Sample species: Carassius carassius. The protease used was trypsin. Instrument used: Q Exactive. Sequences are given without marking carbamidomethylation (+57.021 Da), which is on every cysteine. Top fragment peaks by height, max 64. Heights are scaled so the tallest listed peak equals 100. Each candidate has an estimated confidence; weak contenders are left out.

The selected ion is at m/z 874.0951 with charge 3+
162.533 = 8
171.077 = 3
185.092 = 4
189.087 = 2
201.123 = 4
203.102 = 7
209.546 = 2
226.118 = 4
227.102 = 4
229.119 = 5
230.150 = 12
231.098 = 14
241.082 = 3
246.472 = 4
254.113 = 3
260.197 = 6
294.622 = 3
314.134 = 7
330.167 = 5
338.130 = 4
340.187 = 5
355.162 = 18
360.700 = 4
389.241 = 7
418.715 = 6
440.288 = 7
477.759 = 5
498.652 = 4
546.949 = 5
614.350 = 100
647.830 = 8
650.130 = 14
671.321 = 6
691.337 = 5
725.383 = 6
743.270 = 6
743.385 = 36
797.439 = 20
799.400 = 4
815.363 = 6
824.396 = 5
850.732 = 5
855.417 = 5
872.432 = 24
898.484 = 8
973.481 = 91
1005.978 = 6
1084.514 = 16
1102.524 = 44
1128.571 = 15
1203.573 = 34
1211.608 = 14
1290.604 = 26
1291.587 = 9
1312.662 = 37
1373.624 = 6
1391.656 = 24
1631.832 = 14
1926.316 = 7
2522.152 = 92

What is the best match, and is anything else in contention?
1) VETKPEITTETTSTETEEPQELK | firm

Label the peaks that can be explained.
m/z 171.077: internal TS-H2O
m/z 185.092: internal TT-H2O
m/z 189.087: internal TS
m/z 201.123: a2
m/z 203.102: internal TT
m/z 226.118: internal PQ
m/z 227.102: internal PE
m/z 229.119: b2
m/z 230.150: internal TK
m/z 231.098: internal ET
m/z 260.197: y2
m/z 330.167: b3
m/z 340.187: internal PEI
m/z 355.162: internal EPQ
m/z 389.241: y3
m/z 614.350: y5
m/z 671.321: internal PEITTE
m/z 725.383: y6-H2O
m/z 743.385: y6
m/z 797.439: b7
m/z 824.396: b15^2
m/z 855.417: y7-NH3
m/z 872.432: y7
m/z 898.484: b8
m/z 973.481: y8
m/z 1084.514: y9-H2O
m/z 1102.524: y9
m/z 1128.571: b10
m/z 1203.573: y10
m/z 1211.608: b11-H2O
m/z 1290.604: y11
m/z 1312.662: b12-H2O
m/z 1373.624: y12-H2O
m/z 1391.656: y12

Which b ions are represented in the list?
b2, b3, b7, b8, b10 and b15.

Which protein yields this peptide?
LOW QUALITY PROTEIN: A-kinase anchor protein 12b (akap12b, A0A6P6RMI2, Carassius auratus), residues 357 to 379.

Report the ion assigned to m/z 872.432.
Peak m/z 872.432 -> y7: the last 7 residues (EEPQELK), charge 1+.

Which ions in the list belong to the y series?
y2, y3, y5, y6, y7, y8, y9, y10, y11 and y12.